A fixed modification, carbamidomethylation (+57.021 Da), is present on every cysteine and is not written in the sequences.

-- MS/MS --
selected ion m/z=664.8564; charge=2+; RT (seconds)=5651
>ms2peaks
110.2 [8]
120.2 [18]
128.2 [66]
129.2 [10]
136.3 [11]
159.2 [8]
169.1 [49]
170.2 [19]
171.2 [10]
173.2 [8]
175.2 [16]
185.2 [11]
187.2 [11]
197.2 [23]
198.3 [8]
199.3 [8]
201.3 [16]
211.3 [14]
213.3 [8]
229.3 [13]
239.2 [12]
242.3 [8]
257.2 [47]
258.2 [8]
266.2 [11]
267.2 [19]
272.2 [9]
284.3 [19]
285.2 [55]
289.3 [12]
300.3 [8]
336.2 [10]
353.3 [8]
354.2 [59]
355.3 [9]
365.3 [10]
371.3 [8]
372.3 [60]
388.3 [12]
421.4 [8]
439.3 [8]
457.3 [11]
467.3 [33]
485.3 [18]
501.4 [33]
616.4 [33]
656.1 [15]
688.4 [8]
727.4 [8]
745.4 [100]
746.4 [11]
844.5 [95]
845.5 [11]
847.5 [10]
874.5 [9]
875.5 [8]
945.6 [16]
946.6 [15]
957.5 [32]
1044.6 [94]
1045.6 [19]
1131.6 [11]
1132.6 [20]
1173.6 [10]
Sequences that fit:
1) [Acetyl]-LESLVEDLVNR 85%
Mods: acetylation on the N-terminus
Molecular formula: C57H97N15O21
Theoretical neutral mass: 1327.6983 Da
Matched intensity: 66%
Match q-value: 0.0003
Residues the ladder does not order: none
Marked peaks: 175.2 -> y1, 289.3 -> y2, 388.3 -> y3, 501.4 -> y4, 616.4 -> y5, 745.4 -> y6, 844.5 -> y7, 957.5 -> y8, 1044.6 -> y9, 1173.6 -> y10, 285.2 -> b2, 372.3 -> b3, 485.3 -> b4, 272.2 -> y2-NH3, 371.3 -> y3-NH3, 727.4 -> y6-H2O, 267.2 -> b2-H2O, 354.2 -> b3-H2O, 467.3 -> b4-H2O, 128.2 -> a1, 257.2 -> a2, 457.3 -> a4, 656.1 -> prec-H2O++, 355.3 -> b3-H2O iso1, 746.4 -> y6 iso1, 845.5 -> y7 iso1, 1045.6 -> y9 iso1

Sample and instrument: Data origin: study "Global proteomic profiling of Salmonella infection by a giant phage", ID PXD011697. The sample originates from Salmonella phage SPN3US. Recorded for this sample: material: cells; medium: M9CA medium with glucose. The sample was digested using trypsin. Mass spectrometer used: Orbitrap Fusion Lumos. MS2 resolution: low (0.5 m/z tolerance).